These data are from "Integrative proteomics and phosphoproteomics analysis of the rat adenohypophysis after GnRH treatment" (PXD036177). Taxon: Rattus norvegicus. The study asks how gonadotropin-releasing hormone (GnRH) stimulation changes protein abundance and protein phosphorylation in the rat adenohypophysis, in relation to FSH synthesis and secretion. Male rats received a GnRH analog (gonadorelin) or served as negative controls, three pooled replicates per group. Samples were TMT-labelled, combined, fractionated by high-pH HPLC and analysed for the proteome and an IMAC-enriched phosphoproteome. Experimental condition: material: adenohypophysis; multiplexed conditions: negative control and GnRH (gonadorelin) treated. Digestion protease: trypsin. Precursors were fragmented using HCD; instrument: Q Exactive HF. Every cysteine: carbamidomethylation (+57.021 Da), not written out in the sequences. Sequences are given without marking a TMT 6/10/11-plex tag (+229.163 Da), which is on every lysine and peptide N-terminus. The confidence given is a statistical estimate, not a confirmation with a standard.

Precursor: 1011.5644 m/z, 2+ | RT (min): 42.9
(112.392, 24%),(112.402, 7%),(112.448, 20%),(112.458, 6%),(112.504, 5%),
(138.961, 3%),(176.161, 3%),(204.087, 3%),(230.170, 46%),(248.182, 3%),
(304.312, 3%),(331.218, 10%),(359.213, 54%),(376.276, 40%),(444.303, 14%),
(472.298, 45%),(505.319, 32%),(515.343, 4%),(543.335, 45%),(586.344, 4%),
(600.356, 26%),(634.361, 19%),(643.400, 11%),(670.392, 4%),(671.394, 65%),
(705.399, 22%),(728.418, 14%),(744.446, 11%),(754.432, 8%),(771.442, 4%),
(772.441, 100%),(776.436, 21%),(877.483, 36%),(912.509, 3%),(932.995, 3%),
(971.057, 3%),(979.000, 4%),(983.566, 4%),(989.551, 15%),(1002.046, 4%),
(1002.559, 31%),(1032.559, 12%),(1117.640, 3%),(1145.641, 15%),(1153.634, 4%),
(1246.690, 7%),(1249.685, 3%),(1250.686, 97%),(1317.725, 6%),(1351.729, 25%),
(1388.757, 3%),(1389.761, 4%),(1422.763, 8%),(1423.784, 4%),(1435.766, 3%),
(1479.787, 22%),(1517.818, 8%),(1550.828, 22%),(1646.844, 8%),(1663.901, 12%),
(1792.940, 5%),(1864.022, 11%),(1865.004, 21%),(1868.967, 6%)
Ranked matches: {"EIAGATPYITAAEEK": "99%"}
Theoretical neutral mass: 2021.1087 Da; Precursor mass error: +2.8 ppm; Bond coverage: 14 of 14; Organism: Rattus norvegicus; Precursor neutral mass: 2021.114 Da; Order not shown by the fragments: none
Explained peaks:
230.17: cleaved tag
331.22: a1
359.21: b1
376.28: y1
444.30: a2
472.30: b2
505.32: y2
515.34: a3
543.34: b3
600.36: b4
634.36: y3
643.40: a5
671.39: b5
705.40: y4
744.45: a6
754.43: b6-18
772.44: b6
776.44: y5
877.48: y6
1002.56: p-18(2+)
1032.56: b8
1117.64: a9
1145.64: b9
1153.63: y8
1246.69: b10
1250.69: y9
1317.73: b11
1351.73: y10
1388.76: b12
1389.76: b12 iso1
1422.76: y11
1479.79: y12
1517.82: b13
1550.83: y13
1646.84: b14
1663.90: y14